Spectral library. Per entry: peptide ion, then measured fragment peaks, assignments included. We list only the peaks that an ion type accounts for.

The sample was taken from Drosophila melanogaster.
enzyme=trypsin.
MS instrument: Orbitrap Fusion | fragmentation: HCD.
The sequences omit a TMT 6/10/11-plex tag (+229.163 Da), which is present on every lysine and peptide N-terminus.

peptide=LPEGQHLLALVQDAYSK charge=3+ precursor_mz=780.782
136.076 5 Imm-Y
185.128 2 int. LA
186.087 1 int. GQ
223.155 2 y(2)-H2O++
227.102 2 int. PE
227.175 2 int. LL
228.134 2 int. VQ
230.170 31 intact tag
244.092 2 int. QD
251.150 3 int. HL
284.124 1 int. PEG
298.212 3 int. LLA
313.689 1 y(3)++
315.130 2 int. EGQ
315.259 6 a(1)
343.161 2 int. VQD
343.254 18 b(1)
364.234 1 int. HLL
376.275 28 y(1)
412.182 2 int. PEGQ
435.271 1 int. HLLA
437.242 3 b(6)-H2O++
437.733 1 b(6)-NH3++
446.247 100 b(6)++
463.307 30 y(2)
493.783 1 b(7)-H2O++
502.789 59 b(7)++
549.242 2 int. PEGQH
550.326 1 b(8)-H2O++
559.331 38 b(8)++
569.349 11 b(3)
585.845 1 b(9)-H2O++
594.850 39 b(9)++
626.371 29 b(4)
651.392 3 b(10)++
651.894 5 b(10)++ isotope
662.325 2 int. PEGQHL
697.408 32 y(4)
726.435 12 a(5)
736.420 1 b(5)-H2O
754.429 87 b(5)
812.435 23 y(5)
863.494 3 a(6)
891.488 12 b(6)
922.483 3 y(6)-H2O
923.466 9 y(6)-NH3
940.493 26 y(6)
976.578 1 a(7)
1004.572 3 b(7)
1039.562 18 y(7)
1117.656 2 b(8)
1118.659 3 b(8) isotope
1152.645 8 y(8)
1188.694 2 b(9)
1189.697 2 b(9) isotope
1223.682 8 y(9)
1336.766 4 y(10)
1337.770 5 y(10) isotope
Match probability: 99%

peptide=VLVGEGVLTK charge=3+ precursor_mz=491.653
157.097 1 int. VG
159.076 1 int. GE-CO
187.071 10 int. GE
187.144 3 int. LT-CO
215.139 3 int. LT
230.170 21 intact tag
244.092 4 int. GEG
286.702 2 y(3)-H2O++
301.243 7 a(1)
329.238 23 b(1)
376.275 48 y(1)
414.327 3 a(2)
442.322 39 b(2)
459.312 3 y(2)-H2O
477.323 98 y(2)
513.395 4 a(3)
541.390 38 b(3)
572.396 11 y(3)-H2O
590.407 60 y(3)
598.412 36 b(4)
689.476 2 y(4)
699.459 8 a(5)
727.454 31 b(5)
746.496 3 y(5)
756.481 3 a(6)
766.465 2 b(6)-H2O
784.476 100 b(6)
855.549 11 a(7)
883.544 20 b(7)
Match probability: 99%

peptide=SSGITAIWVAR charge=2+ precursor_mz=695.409
158.092 10 y(1)-NH3
159.092 37 Imm-W
175.119 49 y(1)
229.129 12 y(2)-NH3
230.170 100 intact tag
246.156 6 y(2)
289.207 11 a(1)
317.202 16 b(1)
328.197 5 y(3)-NH3
345.224 5 y(3)
376.239 5 a(2)
404.234 6 b(2)
461.255 11 b(3)
514.276 5 y(4)-NH3
531.303 9 y(4)
546.344 8 a(4)
574.339 15 b(4)
644.387 4 y(5)
657.377 6 b(5)-H2O
675.387 22 b(5)
686.401 10 prec-H2O++
715.425 6 y(6)
718.428 5 a(6)
728.415 7 b(6)-H2O
746.424 60 b(6)
816.473 11 y(7)
831.515 6 a(7)
859.508 67 b(7)
929.559 3 y(8)
986.578 11 y(9)
1017.593 3 a(8)
1045.588 16 b(8)
1073.610 19 y(10)
1144.655 6 b(9)
Match probability: 99%